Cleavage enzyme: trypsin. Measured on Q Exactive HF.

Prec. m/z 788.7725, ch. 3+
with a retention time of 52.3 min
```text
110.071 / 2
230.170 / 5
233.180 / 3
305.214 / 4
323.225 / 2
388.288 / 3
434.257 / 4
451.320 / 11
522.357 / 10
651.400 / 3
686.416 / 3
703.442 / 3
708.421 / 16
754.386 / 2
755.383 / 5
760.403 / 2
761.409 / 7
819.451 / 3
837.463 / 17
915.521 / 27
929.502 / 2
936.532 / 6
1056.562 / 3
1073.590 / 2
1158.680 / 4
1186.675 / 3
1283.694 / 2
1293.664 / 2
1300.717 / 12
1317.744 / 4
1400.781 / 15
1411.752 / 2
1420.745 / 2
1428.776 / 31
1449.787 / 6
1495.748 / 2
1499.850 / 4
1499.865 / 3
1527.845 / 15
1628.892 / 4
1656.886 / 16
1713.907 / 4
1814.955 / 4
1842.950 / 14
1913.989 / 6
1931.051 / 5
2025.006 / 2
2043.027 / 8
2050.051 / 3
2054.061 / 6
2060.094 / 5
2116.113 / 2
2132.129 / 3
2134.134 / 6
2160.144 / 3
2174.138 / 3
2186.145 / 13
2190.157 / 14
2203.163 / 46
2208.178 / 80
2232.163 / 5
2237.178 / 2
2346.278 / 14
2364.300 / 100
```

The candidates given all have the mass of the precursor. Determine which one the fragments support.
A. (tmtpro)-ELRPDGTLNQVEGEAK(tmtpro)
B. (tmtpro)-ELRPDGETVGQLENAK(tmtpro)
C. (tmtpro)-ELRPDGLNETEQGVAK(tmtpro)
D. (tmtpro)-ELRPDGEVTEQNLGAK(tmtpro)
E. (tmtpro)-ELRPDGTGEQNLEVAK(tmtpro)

Answer: A

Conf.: 99%
What each peak is:
ion	m/z
y1	451.320
y2	522.357
y3	651.400
y4	708.421
y5	837.463
y6	936.532
y11	1449.787
y15	1931.051
b1	434.257
b3	703.442
b5	915.521
b7	1073.590
b8	1186.675
b9	1300.717
b10	1428.776
b11	1527.845
b12	1656.886
b13	1713.907
b14	1842.950
b15	1913.989
y5-H2O	819.451
b3-NH3	686.416
b7-NH3	1056.562
b9-NH3	1283.694
b10-NH3	1411.752
a8	1158.680
a10	1400.781
a11	1499.850
a12	1628.892
a14	1814.955
p	2364.300
whole tag	305.214